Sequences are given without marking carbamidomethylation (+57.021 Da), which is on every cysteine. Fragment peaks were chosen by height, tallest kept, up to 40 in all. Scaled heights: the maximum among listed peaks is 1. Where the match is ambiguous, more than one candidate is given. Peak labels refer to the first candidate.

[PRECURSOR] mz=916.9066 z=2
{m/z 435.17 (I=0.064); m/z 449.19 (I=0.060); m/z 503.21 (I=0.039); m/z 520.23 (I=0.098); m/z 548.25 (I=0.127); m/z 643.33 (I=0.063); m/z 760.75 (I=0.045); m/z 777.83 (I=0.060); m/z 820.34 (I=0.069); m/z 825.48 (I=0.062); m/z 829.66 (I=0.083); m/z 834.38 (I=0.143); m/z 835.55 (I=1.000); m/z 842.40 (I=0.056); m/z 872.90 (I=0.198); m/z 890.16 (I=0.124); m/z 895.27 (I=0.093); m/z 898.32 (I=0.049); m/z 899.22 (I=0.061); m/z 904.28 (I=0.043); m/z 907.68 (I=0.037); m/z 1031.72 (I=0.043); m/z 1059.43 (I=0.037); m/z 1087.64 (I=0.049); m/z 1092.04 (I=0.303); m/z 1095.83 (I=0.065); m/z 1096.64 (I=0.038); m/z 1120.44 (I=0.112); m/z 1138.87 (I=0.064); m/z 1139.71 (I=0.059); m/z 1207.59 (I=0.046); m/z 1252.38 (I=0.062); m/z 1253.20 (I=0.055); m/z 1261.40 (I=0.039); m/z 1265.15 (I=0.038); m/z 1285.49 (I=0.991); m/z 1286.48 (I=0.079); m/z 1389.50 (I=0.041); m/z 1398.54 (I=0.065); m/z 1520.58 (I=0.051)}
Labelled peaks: 1059.43: y8, 1285.49: y10, 643.33: y10++, 1398.54: y11, 835.55: y14++, 435.17: b4, 548.25: b5, 1261.40: b11, 1389.50: b12, 1520.58: b13, 834.38: b14++, 520.23: a5, 1286.48: y10 13C
Possible sequences:
* YGVDIPEDENEKMFF - 0.99
Formula: C83H117N17O28S
Theoretical neutral mass: 1831.7975 Da
Intensity explained: 58%
Protein match: Interferon-induced GTP-binding protein Mx1 (MX1, P20591)
Specificity: one end was not made by the enzyme
Order not fixed by the main ion series: G2-D4, P6-E7, D8-E11

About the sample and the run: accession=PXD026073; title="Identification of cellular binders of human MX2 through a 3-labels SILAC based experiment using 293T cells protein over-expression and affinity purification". Taxon: Homo sapiens. Experimental condition: strain: 293T; material: cell lysate; extract: streptavidin affinity purification. Protease for the digest: trypsin. Instrument of acquisition: LTQ Orbitrap Velos. Fragment m/z values are accurate only to about 0.5.